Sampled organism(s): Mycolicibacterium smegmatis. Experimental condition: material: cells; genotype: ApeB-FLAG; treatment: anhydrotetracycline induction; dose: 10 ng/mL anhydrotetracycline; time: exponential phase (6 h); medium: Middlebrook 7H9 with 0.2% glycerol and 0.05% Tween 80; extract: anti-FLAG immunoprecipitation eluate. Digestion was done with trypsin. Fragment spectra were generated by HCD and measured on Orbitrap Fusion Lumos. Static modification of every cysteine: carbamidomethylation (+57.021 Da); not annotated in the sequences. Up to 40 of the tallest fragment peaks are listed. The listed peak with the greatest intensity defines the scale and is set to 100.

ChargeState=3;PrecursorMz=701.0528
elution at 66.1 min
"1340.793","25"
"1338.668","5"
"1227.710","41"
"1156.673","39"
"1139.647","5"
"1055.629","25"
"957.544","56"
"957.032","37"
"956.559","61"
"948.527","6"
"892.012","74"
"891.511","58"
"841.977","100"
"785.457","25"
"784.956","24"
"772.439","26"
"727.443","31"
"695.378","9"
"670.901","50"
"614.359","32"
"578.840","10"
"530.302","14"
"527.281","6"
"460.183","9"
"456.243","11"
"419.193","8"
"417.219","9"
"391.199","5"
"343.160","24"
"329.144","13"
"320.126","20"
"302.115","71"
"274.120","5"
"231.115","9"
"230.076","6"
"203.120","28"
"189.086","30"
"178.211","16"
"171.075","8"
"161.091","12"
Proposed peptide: STMVNDILATVLANKLNGAR, probability 0.99
Modifications: none | Chemical formula: C89H157N27O29S | Monoisotopic mass: 2100.1361 Da | Error: +0.2 ppm | Matched intensity: 92% | From protein: UvrABC system protein A (uvrA, A0QYW4) | Location: 658-677 | Species: Mycolicibacterium smegmatis | Measured neutral mass: 2100.137 Da | Residues the ladder does not order: S1-T2, L12-A13, N14-K15, N17-R20
Peaks accounted for: 841.977 -> y16^2 | 892.012 -> y17^2 M+1 | 302.115 -> b3-H2O | 956.559 -> y9 | 891.511 -> y17^2 | 670.901 -> y13^2 | 1227.710 -> y12 | 1156.673 -> y11 | 957.032 -> y18^2 | 614.359 -> y12^2 | 727.443 -> y14^2 | 189.086 -> b2 | 203.120 -> int. MV-CO | 772.439 -> y7 | 785.457 -> y15^2 M+1 | 1055.629 -> y10 | 1340.793 -> y13 | 343.160 -> int. NDI | 784.956 -> y15^2 | 320.126 -> b3 | 530.302 -> y5 | 329.144 -> int. VND | 161.091 -> a2 | 456.243 -> int. NDIL | 578.840 -> y11^2 | 460.183 -> int. MVND | 231.115 -> int. MV | 417.219 -> y4 | 695.378 -> prec-NH3^3 | 171.075 -> b2-H2O | 419.193 -> b4 | 230.076 -> int. ND | 948.527 -> y18-NH3^2 | 1139.647 -> y11-NH3 | 391.199 -> a4